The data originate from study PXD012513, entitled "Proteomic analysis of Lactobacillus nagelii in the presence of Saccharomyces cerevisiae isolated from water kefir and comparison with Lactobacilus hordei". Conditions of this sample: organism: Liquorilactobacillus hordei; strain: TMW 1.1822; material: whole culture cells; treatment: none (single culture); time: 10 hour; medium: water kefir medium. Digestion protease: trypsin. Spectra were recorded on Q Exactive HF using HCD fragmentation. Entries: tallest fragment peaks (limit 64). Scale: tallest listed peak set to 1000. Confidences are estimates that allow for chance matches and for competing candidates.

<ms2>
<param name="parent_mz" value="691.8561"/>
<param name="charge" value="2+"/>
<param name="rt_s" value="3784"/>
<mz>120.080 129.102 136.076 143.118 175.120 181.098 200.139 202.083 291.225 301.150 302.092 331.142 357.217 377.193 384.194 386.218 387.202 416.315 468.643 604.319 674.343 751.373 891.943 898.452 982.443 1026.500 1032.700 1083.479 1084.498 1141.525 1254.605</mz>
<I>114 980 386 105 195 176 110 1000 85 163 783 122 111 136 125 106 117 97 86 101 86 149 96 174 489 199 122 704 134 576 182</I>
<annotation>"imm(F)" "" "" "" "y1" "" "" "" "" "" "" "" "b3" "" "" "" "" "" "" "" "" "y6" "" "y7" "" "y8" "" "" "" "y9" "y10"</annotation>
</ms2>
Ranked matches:
1) KLDQFFQETAR (confidence 0.99)
Molecular formula: C62H95N17O19 | Calculated mass: 1381.6990 Da | Precursor mass error: -1.0 ppm | Backbone bonds with an ion: 6 of 10 | Protein: Phosphosulfolactate synthase (BSQ49_02940, A0A3S6QSH7) | Organism: Liquorilactobacillus hordei | Order not shown by the fragments: F6-A10